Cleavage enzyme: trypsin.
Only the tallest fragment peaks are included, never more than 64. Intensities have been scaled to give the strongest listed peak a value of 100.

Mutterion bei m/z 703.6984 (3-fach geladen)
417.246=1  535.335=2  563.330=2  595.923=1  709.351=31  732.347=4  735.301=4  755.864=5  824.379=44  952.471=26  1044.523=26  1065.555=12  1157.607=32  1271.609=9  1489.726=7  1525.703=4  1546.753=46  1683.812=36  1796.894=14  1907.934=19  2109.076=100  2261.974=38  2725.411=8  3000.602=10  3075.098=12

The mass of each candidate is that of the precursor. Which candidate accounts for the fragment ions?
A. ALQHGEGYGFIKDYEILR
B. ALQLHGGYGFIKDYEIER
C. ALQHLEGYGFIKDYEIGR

It's B: ALQLHGGYGFIKDYEIER. Per candidate, the matched b and y ions number 1 for A, 12 for B and 4 for C.

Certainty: confident, 99%
Peaks accounted for: 417.246 [y3]; 709.351 [y5]; 824.379 [y6]; 952.471 [y7]; 1065.555 [y8]; 1489.726 [y12]; 1546.753 [y13]; 1683.812 [y14]; 1796.894 [y15]; 563.330 [b5]; 1044.523 [b10]; 1157.607 [b11]; 1907.934 [y16-NH3]; 535.335 [a5]; 2109.076 [parent]